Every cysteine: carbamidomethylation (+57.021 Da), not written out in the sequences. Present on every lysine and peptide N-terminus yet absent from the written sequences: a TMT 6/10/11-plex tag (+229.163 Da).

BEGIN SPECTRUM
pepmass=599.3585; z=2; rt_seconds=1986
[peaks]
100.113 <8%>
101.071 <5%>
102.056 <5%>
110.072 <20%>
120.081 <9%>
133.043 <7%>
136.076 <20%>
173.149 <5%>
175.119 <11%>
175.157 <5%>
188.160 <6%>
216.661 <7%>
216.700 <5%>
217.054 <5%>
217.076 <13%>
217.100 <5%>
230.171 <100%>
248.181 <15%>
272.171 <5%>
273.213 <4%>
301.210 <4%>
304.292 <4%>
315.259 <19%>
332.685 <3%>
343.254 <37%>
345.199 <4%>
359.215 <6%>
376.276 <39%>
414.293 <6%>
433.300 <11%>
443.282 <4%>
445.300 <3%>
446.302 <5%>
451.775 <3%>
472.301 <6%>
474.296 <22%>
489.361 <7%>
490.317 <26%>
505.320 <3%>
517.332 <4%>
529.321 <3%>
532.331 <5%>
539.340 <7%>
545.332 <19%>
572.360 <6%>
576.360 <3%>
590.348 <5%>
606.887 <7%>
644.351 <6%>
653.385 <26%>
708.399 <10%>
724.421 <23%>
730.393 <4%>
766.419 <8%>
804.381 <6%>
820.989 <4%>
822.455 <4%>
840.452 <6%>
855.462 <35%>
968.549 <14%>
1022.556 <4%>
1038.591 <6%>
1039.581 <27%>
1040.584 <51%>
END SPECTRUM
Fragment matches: 136.076 imm(Y) | 230.171 whole tag | 315.259 a1 | 343.254 b1 | 376.276 y1 | 433.300 y2 | 446.302 a2 | 474.296 b2 | 490.317 y3 | 517.332 a3 | 545.332 b3 | 590.348 precursor-18(2+) | 653.385 y4 | 708.399 b4 | 724.421 y5 | 855.462 y6
Putative peptide: LMAYGGK [secure, 99%]
Modifications: only the fixed ones | Molecular formula: C49[13C]8H94N10[15N]2O13S | Explained intensity: 52% | Bonds covered: 6 of 6 | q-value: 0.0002 | Precursor neutral mass: 1196.702 Da

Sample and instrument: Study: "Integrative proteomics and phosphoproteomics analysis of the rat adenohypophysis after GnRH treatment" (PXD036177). In terms of species, the sample is from Rattus norvegicus. Experimental condition: material: adenohypophysis; multiplexed conditions: negative control and GnRH (gonadorelin) treated. Protein cleavage by trypsin. How were the spectra acquired? On Q Exactive HF, using HCD.